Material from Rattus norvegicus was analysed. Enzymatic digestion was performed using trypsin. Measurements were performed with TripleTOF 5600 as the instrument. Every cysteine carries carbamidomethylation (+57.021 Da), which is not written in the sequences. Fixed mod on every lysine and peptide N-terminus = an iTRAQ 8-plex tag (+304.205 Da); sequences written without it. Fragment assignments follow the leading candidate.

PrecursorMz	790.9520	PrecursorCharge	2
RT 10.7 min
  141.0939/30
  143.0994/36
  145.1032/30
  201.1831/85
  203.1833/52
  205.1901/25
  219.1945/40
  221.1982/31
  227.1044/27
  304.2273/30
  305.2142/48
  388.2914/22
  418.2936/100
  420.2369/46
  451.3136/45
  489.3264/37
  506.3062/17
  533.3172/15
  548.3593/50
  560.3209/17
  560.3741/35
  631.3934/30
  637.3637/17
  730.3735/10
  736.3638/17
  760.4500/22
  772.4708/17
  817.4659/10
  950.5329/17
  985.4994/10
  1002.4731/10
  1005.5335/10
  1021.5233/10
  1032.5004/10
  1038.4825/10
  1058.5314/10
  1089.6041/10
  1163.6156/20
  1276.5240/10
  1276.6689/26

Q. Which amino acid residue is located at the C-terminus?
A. K (lysine).

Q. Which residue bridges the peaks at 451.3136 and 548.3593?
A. The interval measures 97.0457 and matches proline (P), residue mass 97.0528.

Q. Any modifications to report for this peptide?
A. No, none.

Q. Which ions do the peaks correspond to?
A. 451.3136 (y1), 548.3593 (y2), 1021.5233 (y7), 1163.6156 (y9), 418.2936 (b1), 489.3264 (b2), 560.3741 (b3), 631.3934 (b4), 760.4500 (b5), 817.4659 (b6)

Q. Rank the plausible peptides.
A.
#1 LAAAEGSEPK [firm, 99%]